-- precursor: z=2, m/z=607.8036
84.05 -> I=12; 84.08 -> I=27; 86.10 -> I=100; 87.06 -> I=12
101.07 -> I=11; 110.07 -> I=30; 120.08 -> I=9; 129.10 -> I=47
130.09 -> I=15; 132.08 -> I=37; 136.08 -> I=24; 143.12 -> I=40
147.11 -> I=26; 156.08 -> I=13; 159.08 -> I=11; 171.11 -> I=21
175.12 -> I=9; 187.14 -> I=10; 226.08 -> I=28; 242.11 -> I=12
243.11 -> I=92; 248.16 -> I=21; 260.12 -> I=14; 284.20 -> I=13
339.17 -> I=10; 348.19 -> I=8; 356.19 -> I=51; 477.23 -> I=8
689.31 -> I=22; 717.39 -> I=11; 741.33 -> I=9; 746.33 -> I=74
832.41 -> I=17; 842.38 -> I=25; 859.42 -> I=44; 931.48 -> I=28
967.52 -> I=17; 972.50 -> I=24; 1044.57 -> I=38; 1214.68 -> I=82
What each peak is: 147.11 -> y1 +K, 348.19 -> y3 +NS, 477.23 -> y4 +E, 689.31 -> y6 +PD, 746.33 -> y7 +G, 859.42 -> y8 +L, 972.50 -> y9 +L, 243.11 -> b2 +NQ, 356.19 -> b3 +L, 129.10 -> y1-H2O, 130.09 -> y1-NH3, 226.08 -> b2-NH3, 339.17 -> b3-NH3, 87.06 -> a1, 143.12 -> internal LG-CO, 171.11 -> internal LG, 284.20 -> internal LLG, 84.05 -> imm E-H2O, 84.08 -> imm K-NH3, 86.10 -> imm L/I, 101.07 -> imm Q
Candidates: {"NQLLGPDENSK": "confident"}
Chemical formula: C50H83N15O20
Theoretical neutral mass: 1213.5939 Da
Error: -1.0 ppm
Intensity explained: 62%
Species: Mus musculus
Stretches of unproven order: N1-Q2, P6-D7, N9-S10

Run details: Organism of origin: Mus musculus. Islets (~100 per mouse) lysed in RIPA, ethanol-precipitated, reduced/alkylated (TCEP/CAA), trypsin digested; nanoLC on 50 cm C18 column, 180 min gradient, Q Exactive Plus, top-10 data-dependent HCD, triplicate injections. Conditions of this sample: strain: NOD; material: pancreatic islets. Proteolysis was carried out with trypsin. Note that fragments of known charge are reported as if singly charged.